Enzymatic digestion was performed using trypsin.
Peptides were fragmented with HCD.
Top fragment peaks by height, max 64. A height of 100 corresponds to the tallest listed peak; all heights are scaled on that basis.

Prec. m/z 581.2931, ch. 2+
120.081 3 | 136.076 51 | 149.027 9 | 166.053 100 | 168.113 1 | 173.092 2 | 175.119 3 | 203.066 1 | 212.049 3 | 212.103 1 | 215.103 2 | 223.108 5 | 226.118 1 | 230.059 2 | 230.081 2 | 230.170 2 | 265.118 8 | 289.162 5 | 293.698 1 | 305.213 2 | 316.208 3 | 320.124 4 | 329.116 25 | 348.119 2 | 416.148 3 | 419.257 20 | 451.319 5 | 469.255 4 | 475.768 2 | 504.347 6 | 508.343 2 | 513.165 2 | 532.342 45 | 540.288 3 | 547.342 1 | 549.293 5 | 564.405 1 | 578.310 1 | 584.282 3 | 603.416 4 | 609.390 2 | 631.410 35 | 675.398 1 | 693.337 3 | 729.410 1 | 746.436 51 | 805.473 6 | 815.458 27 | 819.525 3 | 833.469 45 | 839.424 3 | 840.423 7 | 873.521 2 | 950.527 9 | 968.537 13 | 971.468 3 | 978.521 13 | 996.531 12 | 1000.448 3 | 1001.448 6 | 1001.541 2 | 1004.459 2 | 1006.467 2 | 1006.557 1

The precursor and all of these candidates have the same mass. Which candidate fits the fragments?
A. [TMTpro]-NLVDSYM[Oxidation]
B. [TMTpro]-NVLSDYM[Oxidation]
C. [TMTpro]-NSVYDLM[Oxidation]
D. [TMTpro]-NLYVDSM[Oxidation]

A

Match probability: 99%
Ion assignments: 166.053 -> y1 | 329.116 -> y2 | 416.148 -> y3 | 419.257 -> b1 | 532.342 -> b2 | 631.410 -> b3 | 746.436 -> b4 | 833.469 -> b5 | 996.531 -> b6 | 265.118 -> y2-CH4SO | 513.165 -> y4-H2O | 729.410 -> b4-NH3 | 815.458 -> b5-H2O | 978.521 -> b6-H2O | 504.347 -> a2 | 603.416 -> a3 | 805.473 -> a5 | 968.537 -> a6 | 549.293 -> parent-CH4SO++ | 203.066 -> internal DS | 215.103 -> internal VD | 136.076 -> immonium Y | 305.213 -> cleaved tag